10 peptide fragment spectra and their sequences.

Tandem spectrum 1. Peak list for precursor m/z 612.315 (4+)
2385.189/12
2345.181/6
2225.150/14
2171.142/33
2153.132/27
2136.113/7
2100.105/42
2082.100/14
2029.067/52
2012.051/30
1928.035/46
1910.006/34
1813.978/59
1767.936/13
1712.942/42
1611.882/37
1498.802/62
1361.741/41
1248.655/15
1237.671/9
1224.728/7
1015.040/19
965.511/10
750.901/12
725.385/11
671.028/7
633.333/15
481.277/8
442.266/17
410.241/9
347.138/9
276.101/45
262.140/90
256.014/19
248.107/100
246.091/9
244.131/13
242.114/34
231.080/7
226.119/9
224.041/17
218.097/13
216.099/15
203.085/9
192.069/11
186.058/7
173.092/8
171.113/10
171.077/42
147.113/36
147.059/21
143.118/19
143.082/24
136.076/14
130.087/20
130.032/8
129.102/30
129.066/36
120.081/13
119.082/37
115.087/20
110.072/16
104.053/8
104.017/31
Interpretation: TC[+71.0371]AATNTTLHLIRPLGFSTDDK (prob. 90%)
Assigned peaks:
ion	m/z
y1	147.113
y2	262.140
y11	1248.655
y12	1361.741
y13	1498.802
y14	1611.882
y15	1712.942
y16	1813.978
y17	1928.035
y18	2029.067
y18^2	1015.040
y19	2100.105
y20	2171.142
y21	2345.181
b2	276.101
b3	347.138
y1-H2O	129.102
y1-NH3	130.087
y2-H2O	244.131
y17-H2O	1910.006
y18-NH3	2012.051
y19-H2O	2082.100
y20-H2O	2153.132
b13-H2O^2	725.385
a2	248.107
int. AA-CO	115.087
int. AA	143.082
int. LG-CO	143.118
int. LG	171.113
int. AT	173.092
int. TN	216.099
int. C[+71.0371]A-CO	218.097
int. C[+71.0371]A	246.091
imm. H	110.072
imm. F	120.081

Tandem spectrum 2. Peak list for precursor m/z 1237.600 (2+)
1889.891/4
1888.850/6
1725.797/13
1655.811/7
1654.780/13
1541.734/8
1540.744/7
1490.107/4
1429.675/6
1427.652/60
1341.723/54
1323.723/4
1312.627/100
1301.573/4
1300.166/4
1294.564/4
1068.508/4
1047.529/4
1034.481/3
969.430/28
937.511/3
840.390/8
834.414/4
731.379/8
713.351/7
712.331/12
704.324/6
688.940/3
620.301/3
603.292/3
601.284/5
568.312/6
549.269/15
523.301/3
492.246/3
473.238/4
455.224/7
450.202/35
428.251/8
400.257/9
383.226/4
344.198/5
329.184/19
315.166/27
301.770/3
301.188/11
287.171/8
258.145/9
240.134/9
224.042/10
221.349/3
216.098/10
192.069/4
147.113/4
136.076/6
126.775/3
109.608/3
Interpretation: ISGAVGTYANIDPFVEQYVC[+71.0371]EK (prob. 90%)
Assigned peaks:
ion	m/z
y1	147.113
y3	450.202
y4	549.269
y5	712.331
y6	840.390
y7	969.430
y8	1068.508
y10	1312.627
y11	1427.652
y12	1540.744
y13	1654.780
y14	1725.797
y15	1888.850
b3	258.145
b4	329.184
b5	428.251
b11	1047.529
b3-H2O	240.134
b7-H2O	568.312
b8-H2O	731.379
a4	301.188
a5	400.257
int. SGA	216.098
int. SGAV	315.166
int. PFV	344.198
int. IDPF	473.238
imm. Y	136.076

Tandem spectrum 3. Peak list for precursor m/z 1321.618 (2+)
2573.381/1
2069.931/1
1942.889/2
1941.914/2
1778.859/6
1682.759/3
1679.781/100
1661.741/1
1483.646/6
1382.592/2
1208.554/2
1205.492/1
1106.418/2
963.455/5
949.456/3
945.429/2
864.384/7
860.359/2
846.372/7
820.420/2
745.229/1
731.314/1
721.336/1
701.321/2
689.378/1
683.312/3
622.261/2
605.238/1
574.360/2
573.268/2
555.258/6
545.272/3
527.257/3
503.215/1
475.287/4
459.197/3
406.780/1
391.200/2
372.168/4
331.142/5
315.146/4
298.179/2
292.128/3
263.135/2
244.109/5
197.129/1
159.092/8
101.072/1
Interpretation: ELSGWQYVPVTC[+71.0371]MQEMDVTGGLK (prob. 90%)
Assigned peaks:
ion	m/z
y5	475.287
y6	574.360
y7	689.378
y8	820.420
y9	949.456
y11	1208.554
y12	1382.592
y13	1483.646
y15	1679.781
y16	1778.859
y17	1941.914
y18	2069.931
b5	573.268
b6	701.321
b7	864.384
b8	963.455
y15-H2O	1661.741
b5-H2O	555.258
b6-H2O	683.312
b7-H2O	846.372
b8-H2O	945.429
a5	545.272
int. VP	197.129
int. GW	244.109
int. YV	263.135
int. QY	292.128
int. WQ	315.146
int. SGWQ	459.197
int. PVTC[+71.0371]MQ	731.314
imm. Q	101.072
imm. W	159.092

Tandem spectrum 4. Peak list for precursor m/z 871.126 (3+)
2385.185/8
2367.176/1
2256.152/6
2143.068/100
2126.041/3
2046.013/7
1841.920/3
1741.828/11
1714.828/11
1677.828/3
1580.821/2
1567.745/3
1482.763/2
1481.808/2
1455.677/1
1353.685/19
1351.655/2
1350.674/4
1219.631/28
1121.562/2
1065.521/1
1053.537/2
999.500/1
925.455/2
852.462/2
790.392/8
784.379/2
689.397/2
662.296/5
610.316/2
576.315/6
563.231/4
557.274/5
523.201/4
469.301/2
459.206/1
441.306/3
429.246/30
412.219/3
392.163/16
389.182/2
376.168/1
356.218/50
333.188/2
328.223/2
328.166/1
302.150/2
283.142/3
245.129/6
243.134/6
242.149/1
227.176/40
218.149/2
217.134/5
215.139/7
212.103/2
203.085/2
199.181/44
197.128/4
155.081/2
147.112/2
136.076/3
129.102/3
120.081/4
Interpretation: LIEIPGFSC[+71.0371]VKPEGAFYLFPNAK (prob. 90%)
Assigned peaks:
ion	m/z
y1	147.112
y2	218.149
y4	429.246
y5	576.315
y6	689.397
y7	852.462
y12	1353.685
y16	1841.920
y18	2046.013
y19	2143.068
y20	2256.152
y21	2385.185
b2	227.176
b3	356.218
b4	469.301
y1-H2O	129.102
y4-NH3	412.219
y9-NH3	1053.537
y19-NH3	2126.041
y21-H2O	2367.176
a2	199.181
a3	328.223
a4	441.306
int. PG	155.081
int. PN	212.103
int. IE-CO	215.139
int. FP-CO	217.134
int. IE	243.134
int. FP	245.129
int. PNA	283.142
int. PGF	302.150
int. PGFS	389.182
int. PGFSC[+71.0371]	563.231
int. PGFSC[+71.0371]V	662.296
imm. F	120.081
imm. Y	136.076

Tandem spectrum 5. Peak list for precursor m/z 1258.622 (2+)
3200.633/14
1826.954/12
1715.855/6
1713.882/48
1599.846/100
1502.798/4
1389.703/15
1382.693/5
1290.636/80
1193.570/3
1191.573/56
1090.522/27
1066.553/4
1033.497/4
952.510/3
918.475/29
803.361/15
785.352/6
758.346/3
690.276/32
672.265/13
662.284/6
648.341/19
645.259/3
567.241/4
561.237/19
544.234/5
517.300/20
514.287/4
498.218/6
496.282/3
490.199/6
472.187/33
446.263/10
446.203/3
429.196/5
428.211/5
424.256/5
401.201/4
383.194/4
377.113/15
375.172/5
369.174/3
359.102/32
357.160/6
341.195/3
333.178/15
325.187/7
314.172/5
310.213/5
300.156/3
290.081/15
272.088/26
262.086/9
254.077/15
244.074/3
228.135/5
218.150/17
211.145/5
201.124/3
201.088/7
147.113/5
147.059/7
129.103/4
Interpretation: DC[+71.0371]SIAEINPLVVTGDGNVMALDAK (prob. 90%)
Assigned peaks:
ion	m/z
y1	147.113
y2	218.150
y3	333.178
y4	446.263
y5	517.300
y6	648.341
y9	918.475
y10	1033.497
y11	1090.522
y12	1191.573
y13	1290.636
y14	1389.703
y15	1502.798
y16	1599.846
y17	1713.882
y18	1826.954
b2	290.081
b3	377.113
b4	490.199
b5	561.237
b6	690.276
b7	803.361
y1-H2O	129.103
y2-NH3	201.124
b3-H2O	359.102
b4-H2O	472.187
b6-H2O	672.265
b7-H2O	785.352
a2	262.086
a6	662.284
int. AE	201.088
int. PL	211.145
int. IN	228.135
int. ALD	300.156
int. PLV	310.213
int. IAE	314.172
int. INP	325.187
int. C[+71.0371]SI-H2O	357.160
int. C[+71.0371]SI	375.172
int. SIAE	401.201
int. NPLV	424.256

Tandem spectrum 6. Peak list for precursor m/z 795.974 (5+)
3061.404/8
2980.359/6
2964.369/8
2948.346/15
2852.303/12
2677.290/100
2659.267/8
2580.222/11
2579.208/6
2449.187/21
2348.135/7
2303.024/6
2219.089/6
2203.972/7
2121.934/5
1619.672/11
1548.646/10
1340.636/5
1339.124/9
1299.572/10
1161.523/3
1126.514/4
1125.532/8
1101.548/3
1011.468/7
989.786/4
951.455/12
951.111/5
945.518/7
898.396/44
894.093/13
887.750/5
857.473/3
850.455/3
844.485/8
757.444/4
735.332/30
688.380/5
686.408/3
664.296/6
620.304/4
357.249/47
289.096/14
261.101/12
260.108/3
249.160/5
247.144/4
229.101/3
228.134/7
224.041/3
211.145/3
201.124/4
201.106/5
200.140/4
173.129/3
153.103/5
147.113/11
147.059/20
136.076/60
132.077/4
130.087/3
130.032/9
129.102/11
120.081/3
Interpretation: YDKGEAAYLNC[+71.0371]PMTEEEFDRFHEALTSAETVPLK (prob. 90%)
Assigned peaks:
ion	m/z
y1	147.113
y3	357.249
y6	686.408
y7	757.444
y8	844.485
y9	945.518
y19	2219.089
y20	2348.135
y21	2449.187
y22	2580.222
y23	2677.290
y23^2	1339.124
y24^3	951.111
b6	664.296
b7	735.332
b8	898.396
b9	1011.468
b10	1125.532
b11	1299.572
y1-H2O	129.102
y1-NH3	130.087
y19-NH3^2	1101.548
y23-H2O	2659.267
y25-NH3	2948.346
y26-NH3	3061.404
int. TV-CO	173.129
int. LN-CO	200.140
int. PM-CO	201.106
int. TV	201.124
int. PL	211.145
int. LN	228.134
int. PM	229.101
int. NC[+71.0371]-CO	261.101
int. NC[+71.0371]	289.096
imm. F	120.081
imm. Y	136.076

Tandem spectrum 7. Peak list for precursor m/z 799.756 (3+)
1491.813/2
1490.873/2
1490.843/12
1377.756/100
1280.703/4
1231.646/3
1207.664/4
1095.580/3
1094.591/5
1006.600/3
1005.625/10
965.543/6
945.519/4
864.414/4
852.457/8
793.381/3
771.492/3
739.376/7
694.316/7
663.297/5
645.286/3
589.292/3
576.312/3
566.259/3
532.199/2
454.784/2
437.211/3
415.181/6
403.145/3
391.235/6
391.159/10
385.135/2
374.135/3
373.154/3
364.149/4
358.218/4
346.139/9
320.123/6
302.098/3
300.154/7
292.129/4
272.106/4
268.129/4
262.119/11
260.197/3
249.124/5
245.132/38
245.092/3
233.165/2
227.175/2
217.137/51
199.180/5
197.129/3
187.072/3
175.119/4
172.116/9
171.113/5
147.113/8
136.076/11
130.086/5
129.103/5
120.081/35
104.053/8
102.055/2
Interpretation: MLLGEDTFLPC[+71.0371]TPHGIVELLK (prob. 90%)
Assigned peaks:
ion	m/z
y1	147.113
y2	260.197
y7	771.492
y8^2	454.784
y11	1280.703
y12	1377.756
y13	1490.843
b2	245.132
b3	358.218
y1-H2O	129.103
y1-NH3	130.086
a2	217.137
int. LG	171.113
int. GE	187.072
int. LL-CO	199.180
int. LL	227.175
int. TF	249.124
int. PC[+71.0371]	272.106
int. LGE	300.154
int. GED	302.098
int. DTF-H2O	346.139
int. DTF	364.149
int. PC[+71.0371]T	373.154
int. GEDT	403.145
int. LGED	415.181
imm. E	102.055
imm. M	104.053
imm. F	120.081

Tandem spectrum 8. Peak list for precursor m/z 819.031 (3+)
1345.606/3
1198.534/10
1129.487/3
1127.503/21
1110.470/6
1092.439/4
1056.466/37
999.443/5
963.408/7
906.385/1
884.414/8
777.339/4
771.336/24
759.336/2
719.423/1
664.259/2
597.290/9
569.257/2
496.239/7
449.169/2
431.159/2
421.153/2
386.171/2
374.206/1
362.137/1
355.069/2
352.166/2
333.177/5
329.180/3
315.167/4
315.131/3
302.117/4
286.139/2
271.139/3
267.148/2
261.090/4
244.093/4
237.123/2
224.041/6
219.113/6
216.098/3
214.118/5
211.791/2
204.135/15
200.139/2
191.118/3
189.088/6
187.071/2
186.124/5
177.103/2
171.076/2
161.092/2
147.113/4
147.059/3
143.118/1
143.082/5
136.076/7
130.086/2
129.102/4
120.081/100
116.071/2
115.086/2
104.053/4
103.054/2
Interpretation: STMETNIEGFFAAGDIC[+71.0371]TYEGK (prob. 90%)
Assigned peaks:
ion	m/z
y1	147.113
y2	204.135
y3	333.177
y4	496.239
y5	597.290
y6	771.336
y6^2	386.171
y7	884.414
y8	999.443
y9	1056.466
y10	1127.503
y11	1198.534
y12	1345.606
b2	189.088
b4	449.169
b6	664.259
b7	777.339
b8	906.385
b9	963.408
b10	1110.470
y1-H2O	129.102
y1-NH3	130.086
y2-H2O	186.124
y3-H2O	315.167
b2-H2O	171.076
b3-H2O	302.117
b4-H2O	431.159
b7-H2O	759.336
a2	161.092
int. AA-CO	115.086
int. AA	143.082
int. EG	187.071
int. FA-CO	191.118
int. TN	216.098
int. FA	219.113
int. AGD	244.093
int. ME	261.090
int. GDI	286.139
int. AAGD	315.131
int. TNI	329.180
int. GFF	352.166
int. TME	362.137
imm. M	104.053
imm. F	120.081
imm. Y	136.076

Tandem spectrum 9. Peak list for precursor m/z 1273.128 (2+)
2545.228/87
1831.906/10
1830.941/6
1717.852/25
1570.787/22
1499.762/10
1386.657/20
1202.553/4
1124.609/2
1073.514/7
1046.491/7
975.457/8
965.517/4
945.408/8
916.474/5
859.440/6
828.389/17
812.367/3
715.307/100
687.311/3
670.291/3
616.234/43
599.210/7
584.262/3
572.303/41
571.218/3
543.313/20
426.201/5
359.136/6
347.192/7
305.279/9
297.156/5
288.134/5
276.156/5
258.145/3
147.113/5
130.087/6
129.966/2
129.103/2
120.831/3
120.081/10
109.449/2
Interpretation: (pyro)-QEFNNVLFALLAEKDEEPQAEK (prob. 99%)
Assigned peaks:
ion	m/z
y1	147.113
y2	276.156
y3	347.192
y5	572.303
y8	945.408
y9	1073.514
y10	1202.553
y12	1386.657
y13	1499.762
y14	1570.787
y15	1717.852
y15^2	859.440
y16	1830.941
y17^2	965.517
b5	616.234
b6	715.307
b7	828.389
b8	975.457
b9	1046.491
y1-H2O	129.103
y1-NH3	130.087
y2-H2O	258.145
y7-H2O	812.367
b5-NH3	599.210
a6	687.311
int. PQA	297.156
int. EPQA	426.201
imm. F	120.081

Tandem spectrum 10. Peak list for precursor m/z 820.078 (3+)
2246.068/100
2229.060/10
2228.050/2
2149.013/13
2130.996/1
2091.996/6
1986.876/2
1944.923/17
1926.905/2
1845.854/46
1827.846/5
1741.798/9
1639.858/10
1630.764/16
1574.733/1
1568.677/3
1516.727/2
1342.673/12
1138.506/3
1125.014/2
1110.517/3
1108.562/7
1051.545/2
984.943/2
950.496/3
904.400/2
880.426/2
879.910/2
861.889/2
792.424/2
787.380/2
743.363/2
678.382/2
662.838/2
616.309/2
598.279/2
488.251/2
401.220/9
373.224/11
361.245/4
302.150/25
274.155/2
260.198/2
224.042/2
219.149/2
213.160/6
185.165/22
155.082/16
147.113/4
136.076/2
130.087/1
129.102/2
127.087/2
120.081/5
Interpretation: VIPGFVSQGGC[+71.0371]PHGTGTGGPGYTIK (prob. 90%)
Assigned peaks:
ion	m/z
y1	147.113
y2	260.198
y3	361.245
y6	678.382
y8	792.424
y10	950.496
y11	1051.545
y12	1108.562
y14	1342.673
y15	1516.727
y16^2	787.380
y17	1630.764
y18^2	879.910
y19	1845.854
y20	1944.923
y21	2091.996
y22	2149.013
y23	2246.068
b2	213.160
y1-H2O	129.102
y1-NH3	130.087
y14-H2O^2	662.838
y18-NH3	1741.798
y19-H2O	1827.846
y20-H2O	1926.905
y22-H2O	2130.996
y23-H2O	2228.050
y23-NH3	2229.060
a2	185.165
int. PG-CO	127.087
int. PG	155.082
int. PGF	302.150
int. PGFV	401.220
int. PGFVS	488.251
int. PGFVSQ	616.309
imm. F	120.081
imm. Y	136.076

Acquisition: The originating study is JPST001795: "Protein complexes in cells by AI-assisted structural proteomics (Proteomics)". The sample derives from Bacillus subtilis subsp. subtilis str. 168. Proteolysis: trypsin. Spectra were acquired on Q Exactive.